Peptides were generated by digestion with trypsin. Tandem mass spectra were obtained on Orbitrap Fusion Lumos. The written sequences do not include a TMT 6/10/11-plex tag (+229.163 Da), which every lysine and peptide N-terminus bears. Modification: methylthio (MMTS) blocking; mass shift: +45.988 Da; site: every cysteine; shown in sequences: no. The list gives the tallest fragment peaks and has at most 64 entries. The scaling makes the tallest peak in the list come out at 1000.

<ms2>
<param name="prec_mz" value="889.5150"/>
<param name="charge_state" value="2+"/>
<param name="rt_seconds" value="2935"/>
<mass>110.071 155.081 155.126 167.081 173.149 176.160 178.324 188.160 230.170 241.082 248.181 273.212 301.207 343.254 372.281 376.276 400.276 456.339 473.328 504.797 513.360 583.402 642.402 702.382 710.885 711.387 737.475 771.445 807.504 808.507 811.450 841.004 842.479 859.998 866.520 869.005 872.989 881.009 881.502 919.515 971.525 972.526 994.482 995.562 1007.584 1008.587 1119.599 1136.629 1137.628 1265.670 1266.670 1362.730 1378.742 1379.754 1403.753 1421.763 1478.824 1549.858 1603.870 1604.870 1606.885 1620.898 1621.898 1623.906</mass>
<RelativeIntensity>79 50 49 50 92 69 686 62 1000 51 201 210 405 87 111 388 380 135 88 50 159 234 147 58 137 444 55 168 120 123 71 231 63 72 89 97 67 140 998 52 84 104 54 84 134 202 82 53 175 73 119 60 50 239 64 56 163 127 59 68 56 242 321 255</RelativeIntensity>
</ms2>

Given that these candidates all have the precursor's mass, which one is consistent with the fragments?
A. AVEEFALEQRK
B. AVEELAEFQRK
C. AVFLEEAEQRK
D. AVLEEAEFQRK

D fits best.

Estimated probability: 0.99
Identified fragments:
m/z 376.28: y1
m/z 807.50: y4
m/z 1007.58: y6
m/z 1136.63: y7
m/z 1265.67: y8
m/z 1378.74: y9
m/z 301.21: b1
m/z 400.28: b2
m/z 513.36: b3
m/z 642.40: b4
m/z 771.45: b5
m/z 842.48: b6
m/z 971.53: b7
m/z 919.52: y5-NH3
m/z 1119.60: y7-NH3
m/z 273.21: a1
m/z 372.28: a2
m/z 881.01: prec-NH3^2
m/z 230.17: cleaved tag
m/z 808.51: y4+i